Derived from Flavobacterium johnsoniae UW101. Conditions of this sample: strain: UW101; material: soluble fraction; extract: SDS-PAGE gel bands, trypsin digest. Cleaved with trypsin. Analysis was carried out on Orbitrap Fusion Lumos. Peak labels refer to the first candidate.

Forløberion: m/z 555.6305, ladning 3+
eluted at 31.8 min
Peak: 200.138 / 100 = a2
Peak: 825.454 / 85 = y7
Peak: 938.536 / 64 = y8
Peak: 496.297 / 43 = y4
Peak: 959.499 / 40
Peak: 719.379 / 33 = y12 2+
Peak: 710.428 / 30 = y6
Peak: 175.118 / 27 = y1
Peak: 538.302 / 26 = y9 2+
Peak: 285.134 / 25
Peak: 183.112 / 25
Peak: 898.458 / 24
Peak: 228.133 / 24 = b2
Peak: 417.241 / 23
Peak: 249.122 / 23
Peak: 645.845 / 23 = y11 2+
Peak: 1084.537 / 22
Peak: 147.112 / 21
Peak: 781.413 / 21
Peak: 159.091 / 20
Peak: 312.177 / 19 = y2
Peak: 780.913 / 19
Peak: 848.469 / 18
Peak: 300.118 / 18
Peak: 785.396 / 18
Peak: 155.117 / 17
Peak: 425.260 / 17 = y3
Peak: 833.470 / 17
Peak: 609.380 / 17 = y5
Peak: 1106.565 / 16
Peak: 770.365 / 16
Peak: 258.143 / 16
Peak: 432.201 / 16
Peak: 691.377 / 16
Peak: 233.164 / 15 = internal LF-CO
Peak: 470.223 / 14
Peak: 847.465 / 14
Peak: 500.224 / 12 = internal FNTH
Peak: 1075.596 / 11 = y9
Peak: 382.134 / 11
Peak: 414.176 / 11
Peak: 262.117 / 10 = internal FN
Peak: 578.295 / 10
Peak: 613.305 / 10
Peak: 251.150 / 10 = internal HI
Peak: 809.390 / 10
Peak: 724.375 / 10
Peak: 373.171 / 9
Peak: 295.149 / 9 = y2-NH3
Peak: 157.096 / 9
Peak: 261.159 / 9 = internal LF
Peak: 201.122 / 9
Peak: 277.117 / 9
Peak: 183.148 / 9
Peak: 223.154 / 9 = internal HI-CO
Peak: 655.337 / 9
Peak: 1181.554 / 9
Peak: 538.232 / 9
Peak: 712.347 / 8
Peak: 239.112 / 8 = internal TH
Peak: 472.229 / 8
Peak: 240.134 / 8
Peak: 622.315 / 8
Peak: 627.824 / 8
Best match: NLFNTHIDTLAIHR
Certainty: firm
PTMs: none | Theoretical neutral mass: 1663.8794 Da | Matched intensity: 49% | Protein: Nucleoid-associated protein (Fjoh_4924, A5FA46) | Termini: one end was not made by the enzyme | Order taken from the database: N1-L2, N4-T5